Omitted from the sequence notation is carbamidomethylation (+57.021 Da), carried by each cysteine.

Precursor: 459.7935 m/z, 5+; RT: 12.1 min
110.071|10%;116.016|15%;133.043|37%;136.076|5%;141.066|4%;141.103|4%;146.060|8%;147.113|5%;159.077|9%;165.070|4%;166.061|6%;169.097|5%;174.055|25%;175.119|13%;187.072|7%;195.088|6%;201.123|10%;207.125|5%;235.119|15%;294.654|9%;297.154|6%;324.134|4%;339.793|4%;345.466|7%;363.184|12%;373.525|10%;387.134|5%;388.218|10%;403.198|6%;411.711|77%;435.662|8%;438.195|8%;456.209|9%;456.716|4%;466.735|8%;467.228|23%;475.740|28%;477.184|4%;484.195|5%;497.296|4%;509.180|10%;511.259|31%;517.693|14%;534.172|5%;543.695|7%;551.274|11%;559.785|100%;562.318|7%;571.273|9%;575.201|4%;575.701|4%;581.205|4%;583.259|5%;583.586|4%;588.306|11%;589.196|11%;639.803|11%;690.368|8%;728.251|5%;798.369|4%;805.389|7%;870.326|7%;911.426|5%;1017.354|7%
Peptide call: AW[Dioxidation]GHPCEM[Oxidation]CPAQPHPCRR (confidence 80%); AW[Dioxidation]GHP[Oxidation]CEMCPAQPHPCRR (confidence 5%)
Protein: Fibrillin-1 (Fbn1, A6HPX0)
Residues: 216-233
Organism: Rattus norvegicus
Precursor neutral mass: 2293.931 Da
Explained peaks for the leading candidate: 110.07 [immonium H] | 133.04 [immonium C(cam)] | 141.10 [PA-CO internal] | 169.10 [PA internal] | 175.12 [y1] | 195.09 [GH internal] | 207.13 [HP-CO internal] | 235.12 [HP internal] | 294.65 [y4^2+] | 297.15 [PAQ internal] | 363.18 [y5^2+] | 373.53 [y9^3+] | 387.13 [PCE internal] | 403.20 [y6-NH3^2+] | 411.71 [y6^2+] | 435.66 [b7^2+] | 467.23 [y7-NH3^2+] | 475.74 [y7^2+] | 484.20 [b4] | 509.18 [b8^2+] | 511.26 [y8^2+] | 534.17 [PCEM[Oxidation] internal] | 551.27 [y9-NH3^2+] | 559.79 [y9^2+] | 571.27 [y4-NH3] | 588.31 [y4] | 589.20 [b9^2+] | 639.80 [y10^2+] | 805.39 [y6-NH3] | 870.33 [b7] | 1017.35 [b8]

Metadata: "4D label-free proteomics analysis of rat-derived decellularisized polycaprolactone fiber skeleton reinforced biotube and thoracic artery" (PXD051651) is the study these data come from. Sample organism: Rattus norvegicus. Sample details: material: decellularized polycaprolactone fiber reinforced biotube. Enzyme: trypsin. These are HCD spectra acquired on Orbitrap Fusion.